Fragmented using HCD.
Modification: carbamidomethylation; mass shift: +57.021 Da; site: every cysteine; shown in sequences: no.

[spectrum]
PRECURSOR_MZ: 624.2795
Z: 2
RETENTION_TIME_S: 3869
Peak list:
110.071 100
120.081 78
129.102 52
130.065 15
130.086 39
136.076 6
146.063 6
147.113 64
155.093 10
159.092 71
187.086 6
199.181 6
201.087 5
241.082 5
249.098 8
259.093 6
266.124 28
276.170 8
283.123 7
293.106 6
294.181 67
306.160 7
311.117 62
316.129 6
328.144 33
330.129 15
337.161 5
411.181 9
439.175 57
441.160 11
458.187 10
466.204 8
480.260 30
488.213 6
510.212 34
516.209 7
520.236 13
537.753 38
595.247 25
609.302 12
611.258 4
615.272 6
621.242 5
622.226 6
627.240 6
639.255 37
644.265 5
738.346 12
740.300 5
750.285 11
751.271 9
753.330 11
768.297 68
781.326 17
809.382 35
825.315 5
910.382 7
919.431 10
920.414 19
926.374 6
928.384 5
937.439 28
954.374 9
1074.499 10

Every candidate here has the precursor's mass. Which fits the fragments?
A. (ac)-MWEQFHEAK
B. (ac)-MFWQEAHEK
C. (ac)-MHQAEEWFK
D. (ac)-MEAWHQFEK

C. Per candidate, the matched b and y ions number 3 for A, 3 for B, 15 for C and 3 for D.

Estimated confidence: near certain
Annotation: 147.113 -> y1 +K; 294.181 -> y2 +F; 480.260 -> y3 +W; 609.302 -> y4 +E; 738.346 -> y5 +E; 809.382 -> y6 +A; 937.439 -> y7 +Q; 1074.499 -> y8 +H; 537.753 -> y8^2; 311.117 -> b2 +(ac)-MH; 439.175 -> b3 +Q; 510.212 -> b4 +A; 639.255 -> b5 +E; 768.297 -> b6 +E; 954.374 -> b7 +W; 129.102 -> y1-H2O; 130.086 -> y1-NH3; 276.170 -> y2-H2O; 919.431 -> y7-H2O; 920.414 -> y7-NH3; 293.106 -> b2-H2O; 621.242 -> b5-H2O; 622.226 -> b5-NH3; 750.285 -> b6-H2O; 751.271 -> b6-NH3; 146.063 -> a1; 283.123 -> a2; 411.181 -> a3; 611.258 -> a5; 740.300 -> a6; 615.272 -> prec-H2O^2; 201.087 -> internal-AE; 241.082 -> internal-EE-H2O; 259.093 -> internal-EE; 266.124 -> internal-HQ; 316.129 -> internal-EW; 330.129 -> internal-AEE; 337.161 -> internal-HQA; 458.187 -> internal-QAEE; 466.204 -> internal-HQAE; 516.209 -> internal-AEEW; 110.071 -> imm. H; 120.081 -> imm. F; 159.092 -> imm. W